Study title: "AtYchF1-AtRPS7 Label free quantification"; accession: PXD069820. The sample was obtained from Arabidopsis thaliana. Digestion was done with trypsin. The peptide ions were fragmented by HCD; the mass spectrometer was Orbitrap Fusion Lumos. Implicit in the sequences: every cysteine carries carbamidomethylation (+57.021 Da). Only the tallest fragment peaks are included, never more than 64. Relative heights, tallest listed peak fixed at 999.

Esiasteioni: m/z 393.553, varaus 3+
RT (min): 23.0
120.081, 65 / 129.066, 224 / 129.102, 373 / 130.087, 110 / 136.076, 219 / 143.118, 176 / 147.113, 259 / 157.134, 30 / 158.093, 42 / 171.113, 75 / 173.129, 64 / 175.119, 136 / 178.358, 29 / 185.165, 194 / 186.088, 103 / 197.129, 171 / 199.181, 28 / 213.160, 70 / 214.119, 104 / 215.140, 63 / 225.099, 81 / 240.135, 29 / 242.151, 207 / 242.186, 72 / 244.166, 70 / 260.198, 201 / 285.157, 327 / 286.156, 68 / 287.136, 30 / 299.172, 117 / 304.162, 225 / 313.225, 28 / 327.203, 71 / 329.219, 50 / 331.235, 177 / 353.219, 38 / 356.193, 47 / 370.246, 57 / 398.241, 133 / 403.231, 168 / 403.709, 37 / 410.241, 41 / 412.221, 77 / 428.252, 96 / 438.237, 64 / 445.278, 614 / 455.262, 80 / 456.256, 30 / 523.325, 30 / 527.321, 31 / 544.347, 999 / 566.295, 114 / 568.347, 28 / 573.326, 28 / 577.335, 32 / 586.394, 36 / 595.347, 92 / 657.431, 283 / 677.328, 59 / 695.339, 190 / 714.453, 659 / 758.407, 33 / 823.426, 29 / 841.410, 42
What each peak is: 175.119 [y1 +R] | 304.162 [y2 +E] | 403.231 [y3 +V] | 566.295 [y4 +Y] | 695.339 [y5 +E] | 823.426 [y6 +K] | 412.221 [y6 2+] | 158.093 [y1-NH3] | 287.136 [y2-NH3] | 677.328 [y5-H2O] | 403.709 [y6-NH3 2+] | 595.347 [b5-H2O] | 758.407 [b6-H2O] | 215.140 [a2] | 136.076 [Y immonium]
Peptide: ELLKEYVER (confident, 99%)
Mods: none
Theoretical neutral mass: 1177.6343 Da
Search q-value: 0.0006
Species: Arabidopsis thaliana
Order not shown by the fragments: E1-L3
Likely also present: AGLVNALK [z=2] - 129.066 [b2] | 147.113 [y1] | 242.151 [b3] | 260.198 [y2] | 331.235 [y3] | 445.278 [y4] | 455.262 [b5] | 544.347 [y5] | 657.431 [y6] | 714.453 [y7]